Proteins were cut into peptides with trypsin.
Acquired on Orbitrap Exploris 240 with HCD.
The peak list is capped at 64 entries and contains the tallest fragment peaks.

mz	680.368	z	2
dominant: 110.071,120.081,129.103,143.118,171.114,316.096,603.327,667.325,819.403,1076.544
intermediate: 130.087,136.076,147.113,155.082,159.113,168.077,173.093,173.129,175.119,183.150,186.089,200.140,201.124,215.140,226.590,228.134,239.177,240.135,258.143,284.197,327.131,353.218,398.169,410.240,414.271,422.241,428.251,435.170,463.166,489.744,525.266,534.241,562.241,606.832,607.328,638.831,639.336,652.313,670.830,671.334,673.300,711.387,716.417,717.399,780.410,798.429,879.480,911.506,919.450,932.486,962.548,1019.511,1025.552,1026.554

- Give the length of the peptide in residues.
  The peptide is 13 residues long.

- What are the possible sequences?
  GLLGSIPDNAFQK
Estimated probability: 99%
Could also be: none found

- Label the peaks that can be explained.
  - 120.081: imm F
- 129.103: y1-18
- 130.087: y1-17
- 143.118: a2
- 147.113: y1
- 171.114: b2
- 258.143: y2-17
- 284.197: b3
- 327.131: PDN internal
- 398.169: PDNA internal
- 410.240: b5-18
- 422.241: y3
- 428.251: b5
- 607.328: y5
- 673.300: PDNAFQ internal
- 819.403: y7
- 932.486: y8
- 1019.511: y9
- 1076.544: y10

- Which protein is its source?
  Protein RETICULATA-RELATED 5, chloroplastic (RER5, Q9SIY5), residues 554 to 566 (not unique: other genes encoding it, 6).